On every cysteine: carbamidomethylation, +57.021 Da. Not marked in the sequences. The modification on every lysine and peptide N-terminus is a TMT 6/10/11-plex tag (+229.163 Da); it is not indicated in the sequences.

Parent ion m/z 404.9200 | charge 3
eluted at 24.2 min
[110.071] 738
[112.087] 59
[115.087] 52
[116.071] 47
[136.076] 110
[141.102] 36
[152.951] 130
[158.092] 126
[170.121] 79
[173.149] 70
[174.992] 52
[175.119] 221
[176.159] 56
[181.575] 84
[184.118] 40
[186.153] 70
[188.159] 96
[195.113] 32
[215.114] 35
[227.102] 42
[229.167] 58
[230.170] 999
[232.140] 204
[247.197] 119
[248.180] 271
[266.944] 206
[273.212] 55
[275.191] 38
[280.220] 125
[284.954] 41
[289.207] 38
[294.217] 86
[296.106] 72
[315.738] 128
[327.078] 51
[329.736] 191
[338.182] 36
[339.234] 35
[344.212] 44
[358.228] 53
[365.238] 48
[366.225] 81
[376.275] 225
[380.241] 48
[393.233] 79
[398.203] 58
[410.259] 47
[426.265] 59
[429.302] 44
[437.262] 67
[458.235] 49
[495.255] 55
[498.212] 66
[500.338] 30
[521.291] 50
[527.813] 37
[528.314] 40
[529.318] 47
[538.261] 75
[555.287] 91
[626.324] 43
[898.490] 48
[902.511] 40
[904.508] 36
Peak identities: 230.170: tag ion, 175.119: y1, 232.140: y2, 329.736: b2²⁺, 158.092: y1-NH3, 555.287: y5, 294.217: b1²⁺, 538.261: y5-NH3, 112.087: Imm-R-NH3, 458.235: y4, 626.324: y6, 215.114: y2-NH3
Best candidate: KAPPQ(deam)GR
Probability correct: 0.98
Not ruled out: none in contention
Molecular formula: C48[13C]8H95N13[15N]2O14; Precursor mass error: -0.8 ppm; Share of listed intensity explained: 34%; Bonds covered: 5 of 6; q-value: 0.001; Organism: Mus musculus; Observed mass: 1211.738 Da

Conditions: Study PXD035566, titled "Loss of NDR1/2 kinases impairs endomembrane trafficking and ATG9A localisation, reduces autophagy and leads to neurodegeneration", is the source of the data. The sample under study is from Mus musculus. Sample conditions: strain: C57BL/6J background; material: hippocampus; time: postnatal day 20; extract: total proteome (phospho-enrichment flow-through), high-pH reversed-phase fraction; tmt mix: 5 control and 5 Ndr1/2 double knockout hippocampi; fraction: high-pH fraction 4. Proteins were digested with trypsin. For these measurements the instrument was Orbitrap Eclipse and fragmentation was done by HCD.